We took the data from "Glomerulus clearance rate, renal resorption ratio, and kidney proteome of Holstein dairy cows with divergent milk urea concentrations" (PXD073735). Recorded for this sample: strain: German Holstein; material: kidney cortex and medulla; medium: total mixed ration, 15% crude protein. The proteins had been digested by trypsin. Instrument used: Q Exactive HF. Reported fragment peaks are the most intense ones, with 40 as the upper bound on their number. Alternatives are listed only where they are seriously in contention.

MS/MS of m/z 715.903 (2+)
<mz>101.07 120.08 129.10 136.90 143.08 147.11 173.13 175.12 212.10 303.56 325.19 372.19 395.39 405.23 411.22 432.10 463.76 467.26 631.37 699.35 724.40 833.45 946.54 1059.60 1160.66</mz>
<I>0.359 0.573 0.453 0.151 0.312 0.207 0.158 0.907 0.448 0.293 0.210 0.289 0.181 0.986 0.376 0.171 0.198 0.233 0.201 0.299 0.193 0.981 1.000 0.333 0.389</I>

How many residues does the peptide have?
12 amino acid residues.

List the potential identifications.
AAQTLLW[Oxidation]TELIR [very likely]

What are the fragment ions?
175.12 y1, 631.37 y5, 833.45 y6, 946.54 y7, 1059.60 y8, 1160.66 y9, 143.08 b2, 372.19 b4, 467.26 b5-H2O, 101.07 Imm-Q

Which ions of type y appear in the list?
y1, y5, y6, y7, y8 and y9.

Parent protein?
NADH dehydrogenase [ubiquinone] iron-sulfur protein 8, mitochondrial (NDUFS8, P42028), residues 57 to 68.

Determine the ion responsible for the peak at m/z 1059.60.
Ion y8 is the peak at m/z 1059.60: the last 8 residues (LLWTELIR), charge 1+.

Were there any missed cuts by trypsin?
Zero.